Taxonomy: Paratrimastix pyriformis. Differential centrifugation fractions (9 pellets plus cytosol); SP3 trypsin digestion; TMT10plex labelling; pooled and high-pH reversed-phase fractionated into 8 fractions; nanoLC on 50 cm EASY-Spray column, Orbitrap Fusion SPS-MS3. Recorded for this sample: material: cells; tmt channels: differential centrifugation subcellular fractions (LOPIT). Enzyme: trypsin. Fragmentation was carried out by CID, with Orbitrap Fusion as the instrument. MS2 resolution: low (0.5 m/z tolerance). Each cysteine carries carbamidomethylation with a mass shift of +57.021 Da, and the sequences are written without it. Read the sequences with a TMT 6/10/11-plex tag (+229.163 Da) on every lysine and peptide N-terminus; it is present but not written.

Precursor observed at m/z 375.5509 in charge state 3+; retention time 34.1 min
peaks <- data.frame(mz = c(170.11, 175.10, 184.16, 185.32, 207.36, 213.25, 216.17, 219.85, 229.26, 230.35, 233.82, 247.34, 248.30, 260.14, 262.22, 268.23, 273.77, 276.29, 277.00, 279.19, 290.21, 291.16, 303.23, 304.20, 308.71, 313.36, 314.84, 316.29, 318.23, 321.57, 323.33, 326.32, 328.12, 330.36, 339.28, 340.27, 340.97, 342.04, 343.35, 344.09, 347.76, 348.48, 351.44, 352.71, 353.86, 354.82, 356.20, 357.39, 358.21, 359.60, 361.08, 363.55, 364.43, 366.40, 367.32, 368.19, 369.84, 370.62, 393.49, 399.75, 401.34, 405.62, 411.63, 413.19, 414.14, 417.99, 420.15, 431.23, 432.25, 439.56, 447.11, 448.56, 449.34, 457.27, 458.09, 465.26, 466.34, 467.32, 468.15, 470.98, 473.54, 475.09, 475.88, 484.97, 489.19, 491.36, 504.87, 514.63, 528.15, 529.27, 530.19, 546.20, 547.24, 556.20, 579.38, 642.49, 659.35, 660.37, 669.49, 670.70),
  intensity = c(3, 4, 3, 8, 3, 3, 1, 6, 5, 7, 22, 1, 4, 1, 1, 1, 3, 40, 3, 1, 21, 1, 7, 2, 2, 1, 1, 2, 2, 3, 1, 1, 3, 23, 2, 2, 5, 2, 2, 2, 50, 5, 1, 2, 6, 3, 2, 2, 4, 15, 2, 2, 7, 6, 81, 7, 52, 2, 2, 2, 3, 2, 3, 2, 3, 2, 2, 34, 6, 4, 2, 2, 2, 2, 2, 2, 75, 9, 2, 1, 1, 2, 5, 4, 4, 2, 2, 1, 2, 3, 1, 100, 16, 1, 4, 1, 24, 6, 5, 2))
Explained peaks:
175.10,y_1 +R
303.23,y_2 +Q
431.23,y_3 +Q
546.20,y_4 +D
659.35,y_5 +L
330.36,y_5^2
367.32,b_1 +H
466.34,b_2 +V
233.82,b_2^2
579.38,b_3 +L
290.21,b_3^2
347.76,b_4^2 +D
369.84,precursor-H2O^3
368.19,b_1+i
432.25,y_3+i
467.32,b_2+i
547.24,y_4+i
660.37,y_5+i
First choice: HVLDQQR
Confidence: 0.98
Alternative assignments: none in contention
Molecular formula: C45[13C]4H82N15[15N]O14
Protein match: Cathepsin B (PAPYR_952, A0ABQ8UT81)
Residues: 98-104
Organism: Paratrimastix pyriformis